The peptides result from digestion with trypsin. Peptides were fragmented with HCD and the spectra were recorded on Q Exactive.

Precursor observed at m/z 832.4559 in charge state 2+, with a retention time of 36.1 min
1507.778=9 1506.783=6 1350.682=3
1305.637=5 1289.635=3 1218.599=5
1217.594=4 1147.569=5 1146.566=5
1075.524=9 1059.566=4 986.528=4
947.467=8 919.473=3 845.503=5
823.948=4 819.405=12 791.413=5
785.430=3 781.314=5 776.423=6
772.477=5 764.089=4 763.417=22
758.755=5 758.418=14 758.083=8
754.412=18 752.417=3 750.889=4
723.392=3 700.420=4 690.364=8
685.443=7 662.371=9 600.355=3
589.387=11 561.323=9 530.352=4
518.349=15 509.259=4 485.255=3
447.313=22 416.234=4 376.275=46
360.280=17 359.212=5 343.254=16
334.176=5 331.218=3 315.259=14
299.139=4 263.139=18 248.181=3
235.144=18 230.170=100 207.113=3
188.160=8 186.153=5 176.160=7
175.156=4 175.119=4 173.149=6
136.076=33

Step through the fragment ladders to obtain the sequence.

Neutral precursor mass: 1662.897 Da, from m/z 832.4559 at charge 2+.

y ions: C-terminus first, starting mass water plus a proton (19.018):
y1 376.275: +357.257 = K(+229.16)
y2 447.313: +71.038 = A
y3 518.349: +71.036 = A
y4 589.387: +71.038 = A
y6 845.503: +256.116 = tentatively Q + Q
Last y ion to whole peptide (MH+): 818.40 = a gap, not read here

b ladder as read from the N-terminus, with a proton (1.007) as the base:
b1 343.254: +342.247 = L/I with the terminal +229.16
b(n) 561.323: +218.069 = perhaps A + M(+15.99), or M + S (order unknown)
b(n) 690.364: +129.041 = E
b(n) 819.405: +129.041 = E
b(n) 947.467: +128.062 = Q
b(n) 1075.524: +128.057 = Q
b(n) 1146.566: +71.042 = A
b(n) 1217.594: +71.028 = A
MH+ minus water minus the last b ion: 428.30 = perhaps A + K(+229.16) (order unknown)

Together the steps give [TMT6plex]-L<218.069>EEQQAAAK[TMT6plex], with each open stretch written as its mass. L = Leu or Ile.

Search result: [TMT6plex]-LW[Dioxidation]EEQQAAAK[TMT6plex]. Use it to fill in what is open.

W[Dioxidation] weighs 218.069, for the gap of 218.069.
Calculated mass 1662.898 Da; observed 1662.897 Da.

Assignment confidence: 90%
Identified fragments:
* 230.170 = intact tag
* 315.259 = a1
* 343.254 = b1
* 376.275 = y1
* 447.313 = y2
* 518.349 = y3
* 561.323 = b2
* 589.387 = y4
* 662.371 = a3
* 690.364 = b3
* 700.420 = y5-NH3
* 791.413 = a4
* 819.405 = b4
* 823.948 = precursor-NH3²⁺
* 845.503 = y6
* 919.473 = a5
* 947.467 = b5
* 1075.524 = b6
* 1146.566 = b7
* 1147.569 = b7 13C
* 1217.594 = b8
* 1218.599 = b8 13C